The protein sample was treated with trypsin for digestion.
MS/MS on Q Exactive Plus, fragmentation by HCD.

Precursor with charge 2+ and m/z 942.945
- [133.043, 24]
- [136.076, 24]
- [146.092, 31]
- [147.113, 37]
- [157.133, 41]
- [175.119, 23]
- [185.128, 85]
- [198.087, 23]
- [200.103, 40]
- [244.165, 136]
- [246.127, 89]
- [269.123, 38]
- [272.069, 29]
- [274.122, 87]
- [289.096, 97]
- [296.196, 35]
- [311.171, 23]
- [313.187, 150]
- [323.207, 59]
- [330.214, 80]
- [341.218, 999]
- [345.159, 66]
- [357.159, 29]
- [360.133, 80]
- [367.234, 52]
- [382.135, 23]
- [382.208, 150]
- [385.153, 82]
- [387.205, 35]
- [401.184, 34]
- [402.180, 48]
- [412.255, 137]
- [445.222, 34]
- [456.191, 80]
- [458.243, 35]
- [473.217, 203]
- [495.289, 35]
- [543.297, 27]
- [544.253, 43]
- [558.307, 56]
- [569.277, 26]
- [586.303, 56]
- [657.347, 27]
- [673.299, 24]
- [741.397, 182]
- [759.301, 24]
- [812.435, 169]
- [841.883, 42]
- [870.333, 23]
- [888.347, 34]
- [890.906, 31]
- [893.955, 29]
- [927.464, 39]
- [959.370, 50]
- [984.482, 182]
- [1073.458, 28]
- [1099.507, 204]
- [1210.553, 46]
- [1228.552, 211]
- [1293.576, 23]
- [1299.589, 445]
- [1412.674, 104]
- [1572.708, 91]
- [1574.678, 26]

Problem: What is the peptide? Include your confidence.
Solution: IAQC[Carbamidomethyl]IAEN[Deamidated]GDAPTMAPPK
Conf.: very strong

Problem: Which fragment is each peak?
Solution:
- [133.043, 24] [immonium C(cam)]
- [136.076, 24] [?]
- [146.092, 31] [?]
- [147.113, 37] [y1]
- [157.133, 41] [a2]
- [175.119, 23] [?]
- [185.128, 85] [b2]
- [198.087, 23] [?]
- [200.103, 40] [int. AQ]
- [244.165, 136] [y2]
- [246.127, 89] [int. C[Carbamidomethyl]I-CO]
- [269.123, 38] [?]
- [272.069, 29] [?]
- [274.122, 87] [int. C[Carbamidomethyl]I]
- [289.096, 97] [int. QC[Carbamidomethyl]]
- [296.196, 35] [?]
- [311.171, 23] [?]
- [313.187, 150] [b3]
- [323.207, 59] [y3-H2O]
- [330.214, 80] [?]
- [341.218, 999] [y3]
- [345.159, 66] [int. C[Carbamidomethyl]IA]
- [357.159, 29] [?]
- [360.133, 80] [int. AQC[Carbamidomethyl]]
- [367.234, 52] [?]
- [382.135, 23] [?]
- [382.208, 150] [?]
- [385.153, 82] [?]
- [387.205, 35] [?]
- [401.184, 34] [int. APTM]
- [402.180, 48] [int. QC[Carbamidomethyl]I]
- [412.255, 137] [y4]
- [445.222, 34] [a4]
- [456.191, 80] [b4-NH3]
- [458.243, 35] [?]
- [473.217, 203] [b4]
- [495.289, 35] [?]
- [543.297, 27] [y5]
- [544.253, 43] [?]
- [558.307, 56] [a5]
- [569.277, 26] [b5-NH3]
- [586.303, 56] [b5]
- [657.347, 27] [?]
- [673.299, 24] [?]
- [741.397, 182] [y7]
- [759.301, 24] [?]
- [812.435, 169] [y8]
- [841.883, 42] [y16-H2O++]
- [870.333, 23] [?]
- [888.347, 34] [?]
- [890.906, 31] [?]
- [893.955, 29] [?]
- [927.464, 39] [y9]
- [959.370, 50] [?]
- [984.482, 182] [y10]
- [1073.458, 28] [b10]
- [1099.507, 204] [y11]
- [1210.553, 46] [?]
- [1228.552, 211] [y12]
- [1293.576, 23] [?]
- [1299.589, 445] [y13]
- [1412.674, 104] [y14]
- [1572.708, 91] [y15]
- [1574.678, 26] [?]

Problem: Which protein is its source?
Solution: Kinase, NEK (GL50803_0015409, A8BH19, Giardia intestinalis), residues 294 to 311.

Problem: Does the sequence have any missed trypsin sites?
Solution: Count: 0.

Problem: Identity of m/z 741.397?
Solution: That's y7 at m/z 741.397, in other words the last 7 residues (PTMAPPK), charge 1+.